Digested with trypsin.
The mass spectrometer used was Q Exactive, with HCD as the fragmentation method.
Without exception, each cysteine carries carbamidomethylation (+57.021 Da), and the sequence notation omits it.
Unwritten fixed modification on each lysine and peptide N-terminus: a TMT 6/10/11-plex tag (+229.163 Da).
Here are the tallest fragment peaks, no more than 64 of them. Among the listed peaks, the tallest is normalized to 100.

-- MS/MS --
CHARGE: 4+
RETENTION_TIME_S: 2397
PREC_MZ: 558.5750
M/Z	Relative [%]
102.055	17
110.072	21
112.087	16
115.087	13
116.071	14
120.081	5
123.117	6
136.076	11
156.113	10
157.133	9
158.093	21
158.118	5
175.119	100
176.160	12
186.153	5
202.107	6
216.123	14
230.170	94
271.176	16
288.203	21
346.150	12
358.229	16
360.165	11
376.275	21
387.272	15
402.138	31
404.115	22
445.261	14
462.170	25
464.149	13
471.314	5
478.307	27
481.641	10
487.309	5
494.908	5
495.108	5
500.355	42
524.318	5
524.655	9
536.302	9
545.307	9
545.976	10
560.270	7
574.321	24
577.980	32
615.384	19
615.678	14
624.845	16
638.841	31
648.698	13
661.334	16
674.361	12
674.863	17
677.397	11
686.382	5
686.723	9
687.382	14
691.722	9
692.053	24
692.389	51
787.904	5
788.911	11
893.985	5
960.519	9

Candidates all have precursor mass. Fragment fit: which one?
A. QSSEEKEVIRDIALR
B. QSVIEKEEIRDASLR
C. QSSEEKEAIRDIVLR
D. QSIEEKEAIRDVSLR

C, sequence QSSEEKEAIRDIVLR. Totals of matched b and y ions: 11 for A, 6 for B, 16 for C and 7 for D.

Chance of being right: 99%
Identified fragments:
102.055  imm(E)
112.087  imm(R-NH3)
158.093  y1-NH3
175.119  y1
230.170  intact tag
271.176  y2-NH3
288.203  y2
358.229  b1
387.272  y3
445.261  b2
478.307  y8^2+
487.309  int EK
500.355  y4
524.318  y11^3+
524.655  y11^3+ M+1
574.321  b6^2+
577.980  b11^3+
615.384  y5
615.678  b12^3+
638.841  b7^2+
648.698  b13^3+
661.334  b4
674.361  b8^2+
674.863  b8^2+ M+1